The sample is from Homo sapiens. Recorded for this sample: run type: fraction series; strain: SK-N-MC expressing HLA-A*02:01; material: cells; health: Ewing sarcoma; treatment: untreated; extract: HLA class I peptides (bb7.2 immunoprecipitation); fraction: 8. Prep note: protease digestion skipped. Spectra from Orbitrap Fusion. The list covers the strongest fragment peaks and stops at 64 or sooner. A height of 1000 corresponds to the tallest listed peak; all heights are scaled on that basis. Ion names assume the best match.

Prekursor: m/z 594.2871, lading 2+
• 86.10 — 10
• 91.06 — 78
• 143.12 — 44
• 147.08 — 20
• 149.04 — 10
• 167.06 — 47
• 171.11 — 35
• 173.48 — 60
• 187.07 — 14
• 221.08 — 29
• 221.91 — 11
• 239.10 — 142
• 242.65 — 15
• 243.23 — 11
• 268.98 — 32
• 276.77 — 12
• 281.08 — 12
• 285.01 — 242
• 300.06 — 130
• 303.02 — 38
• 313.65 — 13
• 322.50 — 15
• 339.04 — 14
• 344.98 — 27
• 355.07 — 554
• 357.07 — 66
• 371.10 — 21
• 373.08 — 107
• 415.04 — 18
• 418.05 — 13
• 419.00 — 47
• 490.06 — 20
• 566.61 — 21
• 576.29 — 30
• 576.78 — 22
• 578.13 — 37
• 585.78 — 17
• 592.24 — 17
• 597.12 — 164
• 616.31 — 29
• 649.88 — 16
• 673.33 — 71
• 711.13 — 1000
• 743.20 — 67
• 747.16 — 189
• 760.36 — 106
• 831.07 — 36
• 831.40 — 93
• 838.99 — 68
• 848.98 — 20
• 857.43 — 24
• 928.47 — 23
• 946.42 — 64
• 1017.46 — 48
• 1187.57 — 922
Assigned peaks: 147.08 -> y1, 616.31 -> y5, 673.33 -> y6, 760.36 -> y7, 831.40 -> y8, 946.42 -> y9, 1017.46 -> y10, 171.11 -> b2, 143.12 -> a2, 1187.57 -> precursor, 86.10 -> L/I immonium
Assignment: GLADASGPRDTQ
Certainty: probable
Not ruled out: none in contention
Error: +1.5 ppm; Share of listed intensity explained: 29%; Bonds covered: 7 of 11; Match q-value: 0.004; Order not fixed by the main ion series: G1-L2, P8-T11